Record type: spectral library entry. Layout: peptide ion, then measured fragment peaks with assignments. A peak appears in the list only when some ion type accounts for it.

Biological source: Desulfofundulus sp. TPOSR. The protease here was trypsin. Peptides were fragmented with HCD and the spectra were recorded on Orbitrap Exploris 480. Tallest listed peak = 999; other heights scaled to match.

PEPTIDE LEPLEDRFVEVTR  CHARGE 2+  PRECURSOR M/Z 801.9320
{120.08, 49} (immonium F), {175.12, 280} (y1), {183.15, 67} (int PL-CO), {211.15, 52} (int PL), {215.14, 135} (a2),
{243.14, 107} (b2), {259.14, 70} (y2-NH3), {375.24, 140} (y3), {453.76, 379} (y7++), {511.28, 145} (y8++),
{672.35, 230} (y11-NH3++), {672.85, 264} (y11-NH3++ iso1), {680.87, 835} (y11++), {681.37, 999} (y11++ iso1), {750.41, 89} (y6),
{792.93, 61} (p-H2O++), {793.43, 104} (p-H2O++ iso1), {1003.54, 56} (y8-H2O), {1004.52, 105} (y8-NH3), {1133.56, 71} (y9-NH3),
{1228.63, 111} (b10), {1246.66, 70} (y10-NH3), {1343.71, 100} (y11-NH3)
Posterior probability: 0.99